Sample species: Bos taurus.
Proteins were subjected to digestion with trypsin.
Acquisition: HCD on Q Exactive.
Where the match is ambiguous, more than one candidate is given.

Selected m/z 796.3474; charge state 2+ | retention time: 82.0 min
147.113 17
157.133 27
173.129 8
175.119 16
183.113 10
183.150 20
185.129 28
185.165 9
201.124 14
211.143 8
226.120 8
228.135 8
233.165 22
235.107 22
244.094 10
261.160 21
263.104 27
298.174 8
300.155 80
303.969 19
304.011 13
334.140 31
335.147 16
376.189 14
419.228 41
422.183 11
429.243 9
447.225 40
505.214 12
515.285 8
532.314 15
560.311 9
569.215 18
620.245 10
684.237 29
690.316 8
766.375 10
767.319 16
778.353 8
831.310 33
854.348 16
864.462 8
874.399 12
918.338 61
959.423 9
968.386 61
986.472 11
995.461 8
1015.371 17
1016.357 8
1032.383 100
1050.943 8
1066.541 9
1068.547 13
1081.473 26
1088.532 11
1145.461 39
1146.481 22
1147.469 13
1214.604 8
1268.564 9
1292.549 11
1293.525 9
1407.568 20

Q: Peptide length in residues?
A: Residues: 13.

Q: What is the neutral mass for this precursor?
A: 1590.680 Da, which is the difference m/z − 1.00728 multiplied by 2.

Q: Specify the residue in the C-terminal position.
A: Arginine, written R.

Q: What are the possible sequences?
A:
- IADFLNSFDM[Oxidation]SC[Carbamidomethyl]R, probability 99%

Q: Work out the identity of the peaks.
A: 157.13 is a2, 175.12 is y1, 185.13 is b2, 228.14 is LN internal, 233.17 is FL-28 internal, 235.11 is SF internal, 261.16 is FL internal, 263.10 is DF internal, 300.16 is b3, 334.14 is ADF internal, 335.15 is y2, 376.19 is DFL internal, 419.23 is a4, 422.18 is y3, 447.23 is b4, 532.31 is a5, 560.31 is b5, 569.22 is y4, 620.25 is y5-64, 684.24 is y5, 767.32 is y6-64, 831.31 is y6, 854.35 is y7-64, 918.34 is y7, 968.39 is y8-64, 1015.37 is y8-17, 1032.38 is y8, 1081.47 is y9-64, 1145.46 is y9, 1292.55 is y10, 1407.57 is y11

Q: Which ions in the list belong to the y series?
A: y1, y2, y3, y4, y5, y6, y7, y8, y9, y10 and y11.

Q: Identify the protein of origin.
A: Protein BRICK1 (BRK1, A8YXX8), residues 32 to 44; the same sequence is also encoded elsewhere (other genes: 1).

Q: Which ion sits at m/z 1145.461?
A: m/z 1145.461 is due to y9, that is, the last 9 residues (LNSFDMSCR), charge 1+.

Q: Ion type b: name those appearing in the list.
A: b2, b3, b4 and b5.